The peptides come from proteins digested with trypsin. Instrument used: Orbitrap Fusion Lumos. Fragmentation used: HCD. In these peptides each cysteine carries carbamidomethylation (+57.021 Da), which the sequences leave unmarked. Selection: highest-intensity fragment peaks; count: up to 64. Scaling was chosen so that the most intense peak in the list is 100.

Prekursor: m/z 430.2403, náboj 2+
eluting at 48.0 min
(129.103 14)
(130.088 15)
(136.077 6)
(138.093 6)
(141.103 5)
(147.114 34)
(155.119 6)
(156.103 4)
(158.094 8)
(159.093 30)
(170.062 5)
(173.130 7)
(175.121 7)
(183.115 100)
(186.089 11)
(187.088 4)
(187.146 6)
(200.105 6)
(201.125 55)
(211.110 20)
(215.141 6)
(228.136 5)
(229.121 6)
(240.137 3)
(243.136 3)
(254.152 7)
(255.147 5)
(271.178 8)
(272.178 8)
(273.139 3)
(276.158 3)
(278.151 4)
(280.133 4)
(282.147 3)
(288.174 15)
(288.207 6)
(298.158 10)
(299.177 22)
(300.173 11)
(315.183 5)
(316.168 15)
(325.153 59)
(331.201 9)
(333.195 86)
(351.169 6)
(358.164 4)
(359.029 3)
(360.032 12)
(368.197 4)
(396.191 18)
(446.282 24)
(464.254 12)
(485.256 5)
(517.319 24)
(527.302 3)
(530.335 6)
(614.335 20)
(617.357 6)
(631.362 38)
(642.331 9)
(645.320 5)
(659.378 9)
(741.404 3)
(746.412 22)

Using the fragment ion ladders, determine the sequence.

The precursor is at m/z 430.2403, its charge is 2+, and its neutral mass is 858.466 Da.

y ladder, starting at 19.018 for water plus a proton, read from the C-terminus:
y1 147.114: +128.096 = K
y2 333.195: +186.081 = W
y3 446.282: +113.087 = L/I
y4 517.319: +71.037 = A
y5 631.362: +114.043 = N
From the last y ion to the whole peptide (MH+): 228.11 = tentatively D + L/I, or E + V, or M + P, order unknown

Sequence with mass gaps: <gap 228.11>NALWK. Read L as L or I.

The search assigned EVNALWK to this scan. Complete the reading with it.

EV weighs 228.111, for the gap of 228.11.
Whole peptide: calculated 858.460 Da, measured 858.466.

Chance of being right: 99%
Fragment matches: 333.20 [y2]; 325.15 [b3-H2O]; 201.13 [a2]; 631.36 [y5]; 147.11 [y1]; 159.09 [Imm-W]; 517.32 [y4]; 446.28 [y3]; 299.18 [internal NAL]; 211.11 [b2-H2O]; 614.34 [y5-NH3]; 396.19 [b4-H2O]; 130.09 [y1-NH3]; 316.17 [y2-NH3]; 129.10 [y1-H2O]; 186.09 [internal NA]; 300.17 [internal LW]; 272.18 [internal LW-CO]; 158.09 [internal NA-CO]; 229.12 [b2]; 315.18 [y2-H2O]; 485.26 [internal NALW]